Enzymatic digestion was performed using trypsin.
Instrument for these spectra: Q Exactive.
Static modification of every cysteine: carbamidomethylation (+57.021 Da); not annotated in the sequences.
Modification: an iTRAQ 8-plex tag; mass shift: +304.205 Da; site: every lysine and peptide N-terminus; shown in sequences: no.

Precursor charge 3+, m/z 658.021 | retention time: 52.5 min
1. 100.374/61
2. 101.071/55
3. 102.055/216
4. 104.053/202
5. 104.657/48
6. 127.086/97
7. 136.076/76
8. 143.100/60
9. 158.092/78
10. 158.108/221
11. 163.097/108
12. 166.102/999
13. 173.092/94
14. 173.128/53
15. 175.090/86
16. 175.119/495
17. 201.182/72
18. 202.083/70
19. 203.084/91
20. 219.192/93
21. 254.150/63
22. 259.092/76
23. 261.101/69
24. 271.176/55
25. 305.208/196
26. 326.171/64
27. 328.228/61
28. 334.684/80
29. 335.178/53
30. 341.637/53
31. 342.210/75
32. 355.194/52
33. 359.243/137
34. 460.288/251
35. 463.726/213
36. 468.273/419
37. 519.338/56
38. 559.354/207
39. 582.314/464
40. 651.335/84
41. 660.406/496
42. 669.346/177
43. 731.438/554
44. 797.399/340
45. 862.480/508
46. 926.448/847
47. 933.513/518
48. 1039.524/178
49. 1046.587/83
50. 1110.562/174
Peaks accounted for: b5 at 926.448; y7 at 731.438; y9 at 933.513; y8 at 862.480; y6 at 660.406; y1 at 175.119; b2 at 582.314; b1 at 468.273; b4 at 797.399; y4 at 460.288; imm(E) at 102.055; y5 at 559.354; imm(M) at 104.053; intact tag at 305.208; b6 at 1039.524; b3 at 669.346; b7 at 1110.562; y3 at 359.243; int. AT at 173.092; int. AM at 203.084; int. AM-CO at 175.090; b3-H2O at 651.335; y10 at 1046.587; y1-NH3 at 158.092; imm(Y) at 136.076; y3-NH3 at 342.210; int. NS at 202.083; y2-NH3 at 271.176; imm(Q) at 101.071
Assignment: YNSQEIAMATVTALR
Match probability: 0.99
Lower-ranked matches: none
Molecular formula: C78[13C]7H142N23[15N]O27S
Explained intensity: 73%
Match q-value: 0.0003
From protein: Fructose-bisphosphate aldolase (A0A162BDC4)
Organism: Ctenopharyngodon idella
Order not fixed by the main ion series: A13-L14